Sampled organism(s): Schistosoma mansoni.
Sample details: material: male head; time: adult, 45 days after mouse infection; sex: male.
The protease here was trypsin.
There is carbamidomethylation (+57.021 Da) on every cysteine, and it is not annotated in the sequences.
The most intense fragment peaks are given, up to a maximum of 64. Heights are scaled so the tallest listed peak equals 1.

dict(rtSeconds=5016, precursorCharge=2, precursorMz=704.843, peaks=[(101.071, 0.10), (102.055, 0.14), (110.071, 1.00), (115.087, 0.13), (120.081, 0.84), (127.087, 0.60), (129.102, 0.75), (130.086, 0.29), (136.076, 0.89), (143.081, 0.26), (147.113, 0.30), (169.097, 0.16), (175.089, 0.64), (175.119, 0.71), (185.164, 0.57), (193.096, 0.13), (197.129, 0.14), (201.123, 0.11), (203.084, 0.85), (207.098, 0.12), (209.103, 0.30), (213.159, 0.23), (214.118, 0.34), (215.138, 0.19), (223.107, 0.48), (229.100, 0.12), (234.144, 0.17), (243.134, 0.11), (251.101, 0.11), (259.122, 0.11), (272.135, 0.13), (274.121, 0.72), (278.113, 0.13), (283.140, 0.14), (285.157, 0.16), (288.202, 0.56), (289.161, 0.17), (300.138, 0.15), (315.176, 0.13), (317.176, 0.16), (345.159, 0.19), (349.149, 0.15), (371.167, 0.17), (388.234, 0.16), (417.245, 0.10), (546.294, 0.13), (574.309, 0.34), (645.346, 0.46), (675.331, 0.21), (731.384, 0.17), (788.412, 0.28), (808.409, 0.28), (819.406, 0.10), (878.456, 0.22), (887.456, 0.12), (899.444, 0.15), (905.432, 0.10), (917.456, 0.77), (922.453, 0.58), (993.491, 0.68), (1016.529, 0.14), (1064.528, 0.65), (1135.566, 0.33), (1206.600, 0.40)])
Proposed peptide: AMAAAANYAWVNR (99%)
Modifications: none
Elemental formula: C62H93N19O17S
Theoretical neutral mass: 1407.6718 Da
Share of listed intensity explained: 47%
Source protein: RNA-splicing ligase RtcB homolog (A0A3Q0KHV1)
Residues: 309-321
Taxon: Schistosoma mansoni
Peaks accounted for: 136.076 immonium Y, 203.084 b2+, 274.121 b3+, 175.119 y1+, 993.491 y8+, 1064.528 y9+, 175.089 a2+, 922.453 y7+, 645.346 y5+, 1206.600 y11+, 574.309 y4+, 214.118 internal VN, 1135.566 y10+, 808.409 y6+, 143.081 internal AA, 345.159 b4+, 289.161 y2+, 285.157 internal AAAA, 388.234 y3+, 349.149 internal ANY, 278.113 internal NY, 115.087 internal AA-CO, 272.135 y2-NH3+, 905.432 y7-NH3+